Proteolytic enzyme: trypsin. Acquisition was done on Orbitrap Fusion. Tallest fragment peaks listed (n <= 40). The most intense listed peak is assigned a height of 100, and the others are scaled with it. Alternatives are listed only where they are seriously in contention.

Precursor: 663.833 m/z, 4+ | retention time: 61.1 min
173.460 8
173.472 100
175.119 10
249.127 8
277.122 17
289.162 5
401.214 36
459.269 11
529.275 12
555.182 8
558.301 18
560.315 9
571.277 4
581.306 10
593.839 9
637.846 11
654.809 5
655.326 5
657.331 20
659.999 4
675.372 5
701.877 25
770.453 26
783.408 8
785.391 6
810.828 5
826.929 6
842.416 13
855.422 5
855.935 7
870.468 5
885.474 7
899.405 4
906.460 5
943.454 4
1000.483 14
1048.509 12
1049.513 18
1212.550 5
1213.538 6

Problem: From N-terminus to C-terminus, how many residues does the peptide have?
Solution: Residues: 24.

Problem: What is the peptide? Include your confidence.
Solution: TDPAHDVRVAVLQYSGTGQQQPER
How sure: firm, 99%
Other candidates: -

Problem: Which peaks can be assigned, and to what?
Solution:
* 175.119 = y1
* 401.214 = y3
* 529.275 = y4
* 581.306 = b11^2
* 637.846 = b12^2
* 657.331 = y5
* 701.877 = b13^2
* 783.408 = b14^2
* 785.391 = y6
* 826.929 = b15^2
* 842.416 = y7
* 943.454 = y8
* 1000.483 = y9

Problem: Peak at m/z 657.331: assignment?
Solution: m/z 657.331 is identified as y5, representing the last 5 residues (QQPER), charge 1+.

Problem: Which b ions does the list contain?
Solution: b11, b12, b13, b14 and b15.

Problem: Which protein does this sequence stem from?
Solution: Collagen alpha-1(VI) chain (A0A480QX91), residues 986 to 1009 (shared; other genes: 6).